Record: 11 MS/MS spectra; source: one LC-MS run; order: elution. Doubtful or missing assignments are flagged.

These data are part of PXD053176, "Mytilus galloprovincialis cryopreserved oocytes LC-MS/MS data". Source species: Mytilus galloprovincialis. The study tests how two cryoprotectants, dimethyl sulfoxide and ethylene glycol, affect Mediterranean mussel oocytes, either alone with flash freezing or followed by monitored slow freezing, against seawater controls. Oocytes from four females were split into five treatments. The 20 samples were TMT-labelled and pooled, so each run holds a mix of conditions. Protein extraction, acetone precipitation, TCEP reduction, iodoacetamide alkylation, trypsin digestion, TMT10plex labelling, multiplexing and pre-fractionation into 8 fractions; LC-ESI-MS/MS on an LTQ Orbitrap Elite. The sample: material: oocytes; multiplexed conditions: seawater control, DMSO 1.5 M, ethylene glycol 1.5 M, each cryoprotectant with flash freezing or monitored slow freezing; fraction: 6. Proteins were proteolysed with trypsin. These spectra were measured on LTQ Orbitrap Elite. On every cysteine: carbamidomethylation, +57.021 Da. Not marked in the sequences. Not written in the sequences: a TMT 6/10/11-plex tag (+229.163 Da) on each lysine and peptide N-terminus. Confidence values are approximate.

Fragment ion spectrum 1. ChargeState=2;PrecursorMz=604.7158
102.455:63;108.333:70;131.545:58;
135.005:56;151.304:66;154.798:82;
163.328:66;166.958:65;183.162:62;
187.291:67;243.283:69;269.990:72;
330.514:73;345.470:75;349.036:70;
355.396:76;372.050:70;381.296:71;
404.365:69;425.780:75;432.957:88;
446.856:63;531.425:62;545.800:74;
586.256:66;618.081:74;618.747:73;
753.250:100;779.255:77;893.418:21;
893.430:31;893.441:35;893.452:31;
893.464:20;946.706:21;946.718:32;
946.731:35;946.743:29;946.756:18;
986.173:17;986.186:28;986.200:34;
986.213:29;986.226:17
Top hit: unidentified

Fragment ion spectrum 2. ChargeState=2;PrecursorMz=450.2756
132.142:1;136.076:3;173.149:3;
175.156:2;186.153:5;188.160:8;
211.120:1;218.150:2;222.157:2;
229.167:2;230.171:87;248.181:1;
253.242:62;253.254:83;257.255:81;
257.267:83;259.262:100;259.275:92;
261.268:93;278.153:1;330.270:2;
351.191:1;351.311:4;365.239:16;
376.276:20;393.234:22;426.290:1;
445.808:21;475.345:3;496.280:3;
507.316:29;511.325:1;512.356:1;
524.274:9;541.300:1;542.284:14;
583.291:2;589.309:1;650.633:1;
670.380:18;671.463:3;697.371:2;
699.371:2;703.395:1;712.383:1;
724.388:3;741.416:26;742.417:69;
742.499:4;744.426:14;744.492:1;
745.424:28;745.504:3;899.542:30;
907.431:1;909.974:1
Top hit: no confident match

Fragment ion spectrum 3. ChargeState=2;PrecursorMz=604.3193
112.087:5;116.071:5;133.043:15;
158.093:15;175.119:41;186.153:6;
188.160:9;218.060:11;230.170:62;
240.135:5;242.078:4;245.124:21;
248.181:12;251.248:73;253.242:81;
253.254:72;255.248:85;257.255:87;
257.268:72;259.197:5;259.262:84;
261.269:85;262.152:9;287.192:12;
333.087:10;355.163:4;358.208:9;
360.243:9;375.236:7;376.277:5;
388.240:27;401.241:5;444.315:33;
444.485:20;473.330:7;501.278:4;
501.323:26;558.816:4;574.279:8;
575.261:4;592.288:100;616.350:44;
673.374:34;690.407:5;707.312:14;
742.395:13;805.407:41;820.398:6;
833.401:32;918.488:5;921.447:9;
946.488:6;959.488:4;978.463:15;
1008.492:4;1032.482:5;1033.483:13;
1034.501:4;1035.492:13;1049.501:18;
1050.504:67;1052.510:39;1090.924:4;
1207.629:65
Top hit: NTM(+15.99)DLGVGR, probability 25%; alternatively MGSNDVISR, probability 15%
More than one sequence is compatible with the scan.
Assigned peaks for the first candidate:
175.119 → y1
501.323 → y5
616.350 → y6
592.288 → b3
707.312 → b4
820.398 → b5
158.093 → y1-NH3
574.279 → b3-H2O
575.261 → b3-NH3
959.488 → b7-NH3
1207.629 → prec
112.087 → Imm-R-NH3
230.170 → whole tag

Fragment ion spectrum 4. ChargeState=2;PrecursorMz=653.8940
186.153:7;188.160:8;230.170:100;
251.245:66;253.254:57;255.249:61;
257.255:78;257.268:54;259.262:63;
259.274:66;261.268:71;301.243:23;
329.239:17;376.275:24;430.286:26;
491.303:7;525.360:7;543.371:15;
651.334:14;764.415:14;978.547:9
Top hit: VTILCDK, probability 95%
Assigned peaks:
376.275 → y1
491.303 → y2
651.334 → y3
764.415 → y4
978.547 → y6
329.239 → b1
430.286 → b2
543.371 → b3
525.360 → b3-H2O
301.243 → a1
230.170 → whole tag

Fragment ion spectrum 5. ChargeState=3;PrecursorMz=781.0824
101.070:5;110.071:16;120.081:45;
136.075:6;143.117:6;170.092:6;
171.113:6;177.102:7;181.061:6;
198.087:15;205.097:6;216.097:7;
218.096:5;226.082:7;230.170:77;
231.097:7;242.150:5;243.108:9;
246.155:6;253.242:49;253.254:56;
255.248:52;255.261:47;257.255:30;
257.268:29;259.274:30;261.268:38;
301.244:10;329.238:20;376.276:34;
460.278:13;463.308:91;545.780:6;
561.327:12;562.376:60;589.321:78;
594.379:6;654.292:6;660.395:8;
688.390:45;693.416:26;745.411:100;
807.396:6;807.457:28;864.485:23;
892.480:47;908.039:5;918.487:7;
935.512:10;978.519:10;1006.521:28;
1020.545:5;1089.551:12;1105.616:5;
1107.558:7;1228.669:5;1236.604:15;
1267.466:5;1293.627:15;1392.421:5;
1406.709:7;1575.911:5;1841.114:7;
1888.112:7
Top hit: YPNIFALGDCSNVPTSK, probability 55%
Assigned peaks:
376.276 → y1
463.308 → y2
1236.604 → y9
1293.627 → y10
1406.709 → y11
864.485 → b5
935.512 → b6
1105.616 → b8
918.487 → b6-NH3
120.081 → Imm-F
136.075 → Imm-Y
230.170 → whole tag

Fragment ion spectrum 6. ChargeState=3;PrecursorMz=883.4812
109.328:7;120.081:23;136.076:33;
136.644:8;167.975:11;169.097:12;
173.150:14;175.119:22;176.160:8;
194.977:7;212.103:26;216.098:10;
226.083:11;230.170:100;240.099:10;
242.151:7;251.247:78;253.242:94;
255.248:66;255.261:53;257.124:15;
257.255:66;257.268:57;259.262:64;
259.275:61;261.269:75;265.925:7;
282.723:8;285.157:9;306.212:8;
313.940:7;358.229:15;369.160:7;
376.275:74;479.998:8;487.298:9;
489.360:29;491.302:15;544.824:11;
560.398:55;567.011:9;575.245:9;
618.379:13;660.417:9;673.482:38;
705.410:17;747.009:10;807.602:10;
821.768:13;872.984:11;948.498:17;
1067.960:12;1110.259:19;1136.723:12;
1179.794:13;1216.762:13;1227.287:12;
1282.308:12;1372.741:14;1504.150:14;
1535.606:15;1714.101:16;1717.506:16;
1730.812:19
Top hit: no peptide assigned

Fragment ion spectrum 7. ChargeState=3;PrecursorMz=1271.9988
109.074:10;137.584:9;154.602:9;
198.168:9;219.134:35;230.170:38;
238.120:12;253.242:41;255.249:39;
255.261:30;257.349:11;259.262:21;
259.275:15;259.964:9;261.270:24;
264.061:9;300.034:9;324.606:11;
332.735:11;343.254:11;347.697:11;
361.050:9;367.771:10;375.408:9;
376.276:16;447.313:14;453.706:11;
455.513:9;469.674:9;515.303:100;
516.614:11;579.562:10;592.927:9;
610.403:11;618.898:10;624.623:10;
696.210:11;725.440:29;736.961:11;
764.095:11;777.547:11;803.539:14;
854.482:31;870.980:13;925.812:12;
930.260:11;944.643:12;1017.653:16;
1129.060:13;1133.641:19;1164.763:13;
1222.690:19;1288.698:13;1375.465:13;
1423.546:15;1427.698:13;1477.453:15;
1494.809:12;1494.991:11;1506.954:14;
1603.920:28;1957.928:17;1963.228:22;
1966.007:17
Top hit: unknown

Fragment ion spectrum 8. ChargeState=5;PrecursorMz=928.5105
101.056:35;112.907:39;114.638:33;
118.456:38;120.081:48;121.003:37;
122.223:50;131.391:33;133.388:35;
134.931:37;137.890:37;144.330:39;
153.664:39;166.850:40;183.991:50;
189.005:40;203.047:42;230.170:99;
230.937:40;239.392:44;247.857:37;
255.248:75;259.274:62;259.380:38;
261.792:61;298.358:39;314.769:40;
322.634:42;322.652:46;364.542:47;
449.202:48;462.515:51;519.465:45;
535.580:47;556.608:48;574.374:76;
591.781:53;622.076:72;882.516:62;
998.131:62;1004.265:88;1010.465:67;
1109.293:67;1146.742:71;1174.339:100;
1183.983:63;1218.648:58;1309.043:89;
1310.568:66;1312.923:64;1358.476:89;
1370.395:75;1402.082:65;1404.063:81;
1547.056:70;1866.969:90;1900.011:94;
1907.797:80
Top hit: MSCDTVSKQLSLFLVATFIQFTNTDANAEKTIK, probability 55%; alternatively PFKPNRIVTTPRDNVMVSDLDTDTIHILDSEGNLK, probability 15%
More than one sequence is compatible with the scan.
Assigned peaks for the first candidate:
574.374 → y6²⁺
882.516 → y12²⁺
1010.465 → b7
120.081 → Imm-F
230.170 → whole tag

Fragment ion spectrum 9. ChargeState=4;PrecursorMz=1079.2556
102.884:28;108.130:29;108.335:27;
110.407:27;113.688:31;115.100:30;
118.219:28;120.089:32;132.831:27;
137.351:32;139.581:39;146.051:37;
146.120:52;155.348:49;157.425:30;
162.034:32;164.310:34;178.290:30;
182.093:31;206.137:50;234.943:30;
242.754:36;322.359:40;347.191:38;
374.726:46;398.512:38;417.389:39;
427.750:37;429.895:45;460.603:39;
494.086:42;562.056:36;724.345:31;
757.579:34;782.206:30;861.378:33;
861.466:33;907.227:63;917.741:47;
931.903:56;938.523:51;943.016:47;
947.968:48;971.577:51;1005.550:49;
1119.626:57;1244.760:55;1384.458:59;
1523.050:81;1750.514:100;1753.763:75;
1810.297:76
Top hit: none found

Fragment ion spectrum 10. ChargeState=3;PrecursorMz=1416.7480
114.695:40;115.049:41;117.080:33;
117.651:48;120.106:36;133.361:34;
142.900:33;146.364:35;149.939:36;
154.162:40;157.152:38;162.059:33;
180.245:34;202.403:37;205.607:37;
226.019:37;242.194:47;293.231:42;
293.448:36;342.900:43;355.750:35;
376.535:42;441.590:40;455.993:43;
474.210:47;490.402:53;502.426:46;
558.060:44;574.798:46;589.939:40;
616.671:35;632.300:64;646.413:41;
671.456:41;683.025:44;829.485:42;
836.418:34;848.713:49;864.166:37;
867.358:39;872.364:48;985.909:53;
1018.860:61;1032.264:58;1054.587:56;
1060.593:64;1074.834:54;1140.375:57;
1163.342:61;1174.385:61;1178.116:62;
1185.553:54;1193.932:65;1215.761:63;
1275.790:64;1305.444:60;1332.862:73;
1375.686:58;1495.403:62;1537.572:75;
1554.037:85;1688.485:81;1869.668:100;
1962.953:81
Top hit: no peptide assigned

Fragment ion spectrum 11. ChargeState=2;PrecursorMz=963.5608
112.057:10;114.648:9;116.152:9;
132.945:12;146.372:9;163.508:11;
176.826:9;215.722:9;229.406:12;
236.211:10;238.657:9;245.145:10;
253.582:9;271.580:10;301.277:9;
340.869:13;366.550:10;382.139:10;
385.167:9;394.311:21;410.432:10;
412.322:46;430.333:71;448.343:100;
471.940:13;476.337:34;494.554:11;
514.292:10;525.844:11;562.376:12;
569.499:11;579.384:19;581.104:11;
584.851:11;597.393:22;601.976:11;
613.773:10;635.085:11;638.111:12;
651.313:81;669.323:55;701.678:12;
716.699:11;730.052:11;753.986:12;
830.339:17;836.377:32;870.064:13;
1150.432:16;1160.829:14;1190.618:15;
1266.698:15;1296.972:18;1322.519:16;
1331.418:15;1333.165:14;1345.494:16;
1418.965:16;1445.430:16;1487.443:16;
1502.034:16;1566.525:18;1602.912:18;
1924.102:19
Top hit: no reliable match